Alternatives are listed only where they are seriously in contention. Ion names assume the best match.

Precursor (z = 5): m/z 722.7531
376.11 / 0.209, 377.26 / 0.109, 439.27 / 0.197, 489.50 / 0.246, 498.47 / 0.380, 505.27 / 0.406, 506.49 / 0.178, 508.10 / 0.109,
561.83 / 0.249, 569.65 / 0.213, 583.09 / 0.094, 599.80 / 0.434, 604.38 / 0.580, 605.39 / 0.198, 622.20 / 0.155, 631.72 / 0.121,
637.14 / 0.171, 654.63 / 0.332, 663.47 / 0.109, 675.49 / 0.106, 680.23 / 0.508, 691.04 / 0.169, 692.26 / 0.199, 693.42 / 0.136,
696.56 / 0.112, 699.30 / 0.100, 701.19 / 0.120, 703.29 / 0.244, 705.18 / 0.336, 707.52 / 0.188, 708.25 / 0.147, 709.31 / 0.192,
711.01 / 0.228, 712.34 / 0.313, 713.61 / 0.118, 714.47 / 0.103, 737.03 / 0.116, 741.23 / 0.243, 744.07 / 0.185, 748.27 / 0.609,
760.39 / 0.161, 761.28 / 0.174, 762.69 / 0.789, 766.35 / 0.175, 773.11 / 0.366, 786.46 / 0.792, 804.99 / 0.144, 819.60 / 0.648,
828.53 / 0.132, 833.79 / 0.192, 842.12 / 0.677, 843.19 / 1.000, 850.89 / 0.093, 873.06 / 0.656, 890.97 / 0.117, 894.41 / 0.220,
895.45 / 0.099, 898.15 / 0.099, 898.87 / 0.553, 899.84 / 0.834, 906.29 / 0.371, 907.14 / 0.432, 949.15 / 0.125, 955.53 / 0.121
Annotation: none made
Best hit: unknown
Precursor neutral mass: 3608.729 Da

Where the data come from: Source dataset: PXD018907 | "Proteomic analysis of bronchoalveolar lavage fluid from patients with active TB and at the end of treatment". The sample originates from Homo sapiens. Sample details: material: bronchoalveolar lavage fluid supernatant; mixed groups: active TB pretreatment and end of treatment in one TMT set; extract: albumin and IgG depleted, C18 StageTip fractionated peptides; fraction: fraction 6. Proteolysis was carried out with trypsin. Instrument used: Orbitrap Fusion Lumos. Fragmentation used: CID. Expect fragment mass errors of up to 0.5 m/z.